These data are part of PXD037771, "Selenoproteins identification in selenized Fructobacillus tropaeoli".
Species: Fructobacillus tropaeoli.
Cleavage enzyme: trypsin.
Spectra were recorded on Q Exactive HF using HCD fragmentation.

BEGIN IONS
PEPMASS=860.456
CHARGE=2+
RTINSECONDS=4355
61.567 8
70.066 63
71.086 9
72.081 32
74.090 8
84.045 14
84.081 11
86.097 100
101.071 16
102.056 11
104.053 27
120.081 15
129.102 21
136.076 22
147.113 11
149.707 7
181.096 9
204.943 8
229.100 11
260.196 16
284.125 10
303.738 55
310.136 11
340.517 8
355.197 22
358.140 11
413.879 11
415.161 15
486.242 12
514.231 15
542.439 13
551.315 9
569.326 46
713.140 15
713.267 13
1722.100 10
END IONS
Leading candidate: MPEGVYIFLTPPDIK
ID confidence: confident
PTMs: none
Elemental formula: C82H126N16O22S
Calculated mass: 1718.8953 Da
Intensity explained: 68%
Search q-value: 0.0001
From protein: Guanylate kinase (gmk, A0ABN9YTQ3)
Taxon: Fructobacillus tropaeoli
Residues the ladder does not order: M1-P2, Y6-T10, P11-D13
Explained peaks:
147.113,y1
260.196,y2
569.326,y5
229.100,b2
358.140,b3
415.161,b4
514.231,b5
129.102,y1-H2O
551.315,y5-H2O
284.125,int(PEG)
310.136,int(PPD)
70.066,immonium P
72.081,immonium V
84.045,immonium E-H2O
84.081,immonium K-NH3
86.097,immonium L/I
102.056,immonium E
104.053,immonium M
120.081,immonium F
136.076,immonium Y